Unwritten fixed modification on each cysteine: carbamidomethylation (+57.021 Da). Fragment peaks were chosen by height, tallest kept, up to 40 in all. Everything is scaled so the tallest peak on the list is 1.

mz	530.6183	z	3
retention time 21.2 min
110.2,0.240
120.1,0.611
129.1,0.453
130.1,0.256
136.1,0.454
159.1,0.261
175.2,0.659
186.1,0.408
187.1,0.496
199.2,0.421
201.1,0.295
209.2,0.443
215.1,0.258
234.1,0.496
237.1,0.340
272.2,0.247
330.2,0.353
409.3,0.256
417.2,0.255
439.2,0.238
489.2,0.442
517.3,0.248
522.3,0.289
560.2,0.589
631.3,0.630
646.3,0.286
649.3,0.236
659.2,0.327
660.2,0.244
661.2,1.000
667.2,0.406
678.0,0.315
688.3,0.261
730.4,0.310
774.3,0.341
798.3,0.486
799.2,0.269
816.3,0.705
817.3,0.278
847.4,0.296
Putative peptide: RDFLVGQLTAQADR
P(correct): 0.99
PTMs: none
Chemical formula: C68H112N22O22
Calculated mass: 1588.8322 Da
Intensity explained: 39%
Annotated peaks:
120.1 → immonium F
129.1 → a1
175.2 → y1
489.2 → y4
560.2 → y5
631.3 → b5
661.2 → y6
688.3 → b6
774.3 → y7
816.3 → b7
817.3 → b7 iso1

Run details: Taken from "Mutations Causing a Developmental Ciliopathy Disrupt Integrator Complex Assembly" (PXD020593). Organisms in this study: Drosophila melanogaster and Homo sapiens. Conditions of this sample: strain: S2. The protease here was trypsin. The peptides were measured on Orbitrap Fusion. Expect fragment mass errors of up to 0.5 m/z.